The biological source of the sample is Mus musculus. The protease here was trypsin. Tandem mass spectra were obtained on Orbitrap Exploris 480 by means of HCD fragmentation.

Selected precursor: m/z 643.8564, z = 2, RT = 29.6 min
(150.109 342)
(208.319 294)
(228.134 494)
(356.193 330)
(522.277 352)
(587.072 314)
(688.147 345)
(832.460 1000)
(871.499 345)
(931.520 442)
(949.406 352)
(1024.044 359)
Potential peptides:
1. LNQVSNNIKEK, probability 90%
Mods: none
Precursor error: -0.6 ppm
Share of listed intensity explained: 46%
Bond coverage: 3 of 10
Protein match: Very-long-chain 3-oxoacyl-CoA reductase (Hsd17b12, O70503)
Residues: 87-97
Order taken from the database: L1-N2, S5-K11
Peak annotations:
- b2, 228.134
- b3, 356.193
- y7, 832.460
- y8, 931.520